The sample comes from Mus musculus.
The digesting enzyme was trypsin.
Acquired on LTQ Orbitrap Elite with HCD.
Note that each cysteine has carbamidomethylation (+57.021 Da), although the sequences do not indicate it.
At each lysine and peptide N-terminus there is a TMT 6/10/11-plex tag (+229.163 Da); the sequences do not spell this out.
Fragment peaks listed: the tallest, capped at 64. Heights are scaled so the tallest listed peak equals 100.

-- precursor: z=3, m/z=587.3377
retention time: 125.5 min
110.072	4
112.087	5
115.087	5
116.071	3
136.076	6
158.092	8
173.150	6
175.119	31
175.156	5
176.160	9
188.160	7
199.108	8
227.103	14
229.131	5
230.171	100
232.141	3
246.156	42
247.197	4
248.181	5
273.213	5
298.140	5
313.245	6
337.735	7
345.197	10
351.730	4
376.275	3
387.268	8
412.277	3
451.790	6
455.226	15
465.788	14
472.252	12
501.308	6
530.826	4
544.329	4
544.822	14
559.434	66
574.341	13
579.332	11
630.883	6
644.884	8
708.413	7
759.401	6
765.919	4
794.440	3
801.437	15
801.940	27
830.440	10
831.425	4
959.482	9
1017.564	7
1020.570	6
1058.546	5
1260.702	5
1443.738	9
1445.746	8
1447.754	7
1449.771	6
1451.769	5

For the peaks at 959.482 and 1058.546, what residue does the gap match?
The separation is 99.064, consistent with valine (V) at residue mass 99.068.

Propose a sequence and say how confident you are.
DKVEASSLPEAR [almost certain, 99%]

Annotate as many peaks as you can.
y1 at 175.12 | y2 at 246.16 | y4 at 472.25 | y7 at 759.40 | y8 at 830.44 | y9 at 959.48 | y10 at 1058.55 | y11^2 at 708.41 | b1 at 345.20 | b2^2 at 351.73 | b4^2 at 465.79 | b5^2 at 501.31 | b6^2 at 544.82 | b8^2 at 644.88 | y1-17 at 158.09 | y2-17 at 229.13 | y4-17 at 455.23 | b7-18^2 at 579.33 | int. PEA at 298.14 | immonium R-17 at 112.09 | intact tag at 230.17

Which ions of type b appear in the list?
b1, b2, b4, b5, b6 and b8.

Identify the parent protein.
La-related protein 7 (Larp7, Q05CL8), residues 275 to 286; number of other genes with the same peptide: 1.

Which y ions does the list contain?
y1, y2, y4, y7, y8, y9, y10 and y11.